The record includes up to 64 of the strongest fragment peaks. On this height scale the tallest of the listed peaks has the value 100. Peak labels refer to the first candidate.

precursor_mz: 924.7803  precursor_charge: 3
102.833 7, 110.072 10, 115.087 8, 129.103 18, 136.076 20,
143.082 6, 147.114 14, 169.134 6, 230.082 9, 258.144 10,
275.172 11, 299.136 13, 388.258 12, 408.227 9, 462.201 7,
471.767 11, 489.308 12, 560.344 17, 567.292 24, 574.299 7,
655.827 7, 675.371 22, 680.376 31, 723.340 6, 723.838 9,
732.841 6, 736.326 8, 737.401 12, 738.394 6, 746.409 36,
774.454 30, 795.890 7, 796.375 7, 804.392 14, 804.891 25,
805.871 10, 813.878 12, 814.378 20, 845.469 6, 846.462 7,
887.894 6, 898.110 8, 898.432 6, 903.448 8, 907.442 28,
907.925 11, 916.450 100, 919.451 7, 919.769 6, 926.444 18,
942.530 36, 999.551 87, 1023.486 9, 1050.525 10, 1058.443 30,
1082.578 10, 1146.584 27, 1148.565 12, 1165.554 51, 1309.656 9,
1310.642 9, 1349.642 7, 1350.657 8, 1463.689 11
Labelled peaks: 147.114 [y1] | 275.172 [y2] | 388.258 [y3] | 489.308 [y4] | 560.344 [y5] | 675.371 [y6] | 746.409 [y7] | 845.469 [y8] | 942.530 [y9] | 471.767 [y9 2+] | 999.551 [y10] | 1146.584 [y11] | 1309.656 [y12] | 804.392 [y15 2+] | 143.082 [b2] | 567.292 [b6] | 680.376 [b7] | 737.401 [b8] | 1050.525 [b11] | 1165.554 [b12] | 1349.642 [b14] | 1463.689 [b15] | 813.878 [b16 2+] | 129.103 [y1-H2O] | 258.144 [y2-NH3] | 299.136 [b4-H2O] | 723.340 [b15-H2O 2+] | 723.838 [b15-NH3 2+] | 115.087 [a2] | 903.448 [parent-CH4SO 3+] | 462.201 [internal PSNY] | 110.072 [immonium H] | 136.076 [immonium Y] | 804.891 [y15 2+ M+1] | 814.378 [b16 2+ M+1] | 1350.657 [b14 M+1]
Sequence: AASSIHIGPSEDPSNYM(ox)GPVADATLQK
ID confidence: 99%
Modifications: oxidation on M17; Bonds covered: 19 of 26; Neutral mass: 2771.319 Da

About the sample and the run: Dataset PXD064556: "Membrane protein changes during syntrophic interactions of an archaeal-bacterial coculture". The study's record names Nitratidesulfovibrio vulgaris str. Hildenborough and Methanococcus maripaludis S2. Sample details: material: whole cells; medium: CCMA medium, anaerobic, 37 °C; time: stationary phase. The sample was digested using trypsin. Tandem mass spectra were obtained on Orbitrap Exploris 480 by means of HCD fragmentation.